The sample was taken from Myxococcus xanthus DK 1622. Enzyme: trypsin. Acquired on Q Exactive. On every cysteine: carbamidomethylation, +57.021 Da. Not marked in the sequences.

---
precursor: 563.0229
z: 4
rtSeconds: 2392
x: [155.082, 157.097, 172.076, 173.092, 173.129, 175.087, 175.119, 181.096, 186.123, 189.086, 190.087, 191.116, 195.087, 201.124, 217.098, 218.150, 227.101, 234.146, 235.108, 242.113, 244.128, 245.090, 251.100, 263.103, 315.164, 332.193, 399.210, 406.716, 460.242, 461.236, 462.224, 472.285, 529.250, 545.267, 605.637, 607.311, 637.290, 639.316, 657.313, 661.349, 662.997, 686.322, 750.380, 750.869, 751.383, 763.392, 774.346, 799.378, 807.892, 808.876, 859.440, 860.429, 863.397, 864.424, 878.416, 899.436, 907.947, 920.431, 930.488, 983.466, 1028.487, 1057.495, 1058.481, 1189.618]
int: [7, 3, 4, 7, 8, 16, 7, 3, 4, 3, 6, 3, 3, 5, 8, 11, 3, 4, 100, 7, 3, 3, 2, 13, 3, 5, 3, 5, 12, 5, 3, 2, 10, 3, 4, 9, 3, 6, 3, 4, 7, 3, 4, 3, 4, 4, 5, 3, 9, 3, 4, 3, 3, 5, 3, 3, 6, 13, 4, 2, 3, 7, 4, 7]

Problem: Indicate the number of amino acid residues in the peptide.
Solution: Peptide length = 21 residues.

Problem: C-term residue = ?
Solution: K, that is, lysine.

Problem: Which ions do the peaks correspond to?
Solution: a(2) at 235.108, y(9) at 920.431, b(2) at 263.103, y(2) at 218.150, y(10)(2+) at 529.250, y(15)(2+) at 807.892, y(10) at 1057.495, y(19)(3+) at 662.997, AT-H2O internal at 155.082, AT internal at 173.092, y(18)(3+) at 639.316, y(17)(2+) at 907.947, y(4) at 461.236, y(3) at 332.193, y(2)-NH3 at 201.124, y(16)(2+) at 864.424, y(17)(3+) at 605.637, y(14)(2+) at 750.380, y(6) at 661.349, y(17)-NH3(2+) at 899.436, b(2)-H2O at 245.090, TS internal at 189.086, b(8)-H2O at 860.429, b(8) at 878.416, y(15)-NH3(2+) at 799.378, y(13)(2+) at 686.322, y(3)-NH3 at 315.164, y(8) at 863.397, HG internal at 195.087, DK internal at 244.128

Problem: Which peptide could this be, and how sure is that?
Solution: DFATSIDKNTVHGSDSLENAK, confident, 99%

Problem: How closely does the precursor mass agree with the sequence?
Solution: The error is +0.8 ppm, given a calculated m/z of 563.0225.

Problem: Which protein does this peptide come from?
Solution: Nucleoside diphosphate kinase (ndk, Q1D6I7), residues 106 to 126.

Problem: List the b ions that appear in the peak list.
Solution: b2 and b8.